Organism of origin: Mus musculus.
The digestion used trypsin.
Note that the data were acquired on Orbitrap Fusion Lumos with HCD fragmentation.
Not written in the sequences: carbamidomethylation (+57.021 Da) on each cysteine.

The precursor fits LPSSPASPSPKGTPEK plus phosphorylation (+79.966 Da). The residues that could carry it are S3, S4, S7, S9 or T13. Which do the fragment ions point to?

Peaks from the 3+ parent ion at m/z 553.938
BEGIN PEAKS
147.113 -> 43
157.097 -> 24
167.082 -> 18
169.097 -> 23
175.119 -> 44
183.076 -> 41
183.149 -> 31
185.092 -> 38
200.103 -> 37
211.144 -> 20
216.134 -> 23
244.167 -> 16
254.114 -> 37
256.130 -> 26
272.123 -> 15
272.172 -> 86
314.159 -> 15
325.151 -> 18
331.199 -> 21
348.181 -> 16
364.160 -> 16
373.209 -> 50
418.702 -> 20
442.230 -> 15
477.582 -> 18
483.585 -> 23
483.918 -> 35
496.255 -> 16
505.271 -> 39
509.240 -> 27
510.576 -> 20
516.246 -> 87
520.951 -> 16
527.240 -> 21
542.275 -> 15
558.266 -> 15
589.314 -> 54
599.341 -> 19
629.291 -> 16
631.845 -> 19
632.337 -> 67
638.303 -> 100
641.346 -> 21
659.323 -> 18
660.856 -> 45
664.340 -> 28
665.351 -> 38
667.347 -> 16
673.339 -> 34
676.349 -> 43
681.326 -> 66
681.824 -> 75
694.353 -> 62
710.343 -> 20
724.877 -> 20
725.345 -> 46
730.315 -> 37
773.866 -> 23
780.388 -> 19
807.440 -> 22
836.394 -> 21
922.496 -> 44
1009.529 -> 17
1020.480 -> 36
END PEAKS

Agreement with y(7)++ at 418.702 and y(7) at 836.394 is found for T13 but not for S9. The signal assigned to y(7)++ at 418.702, y(7) at 836.394 and y(9) at 1020.480 is compatible with T13 and not with S7. Fits T13, not S4: y(12)++ at 638.303, y(7) at 836.394 and y(9) at 1020.480. T13 is the site: LPSSPASPSPKGT[Phospho]PEK.

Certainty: fairly high, 95%
Annotated peaks:
147.113 → y(1)
183.149 → a(2)
211.144 → b(2)
254.114 → internal-PSS-H2O
256.130 → internal-SPA
272.123 → internal-PSS
373.209 → y(3)
418.702 → y(7)++
505.271 → y(10)-H3PO4++
516.246 → y(15)+++
589.314 → y(12)-H3PO4++
629.291 → y(12)-H2O++
638.303 → y(12)++
676.349 → y(14)-H3PO4++
681.824 → y(13)++
724.877 → y(15)-H3PO4++
725.345 → y(14)++
773.866 → y(15)++
836.394 → y(7)
922.496 → y(9)-H3PO4
1009.529 → y(10)-H3PO4
1020.480 → y(9)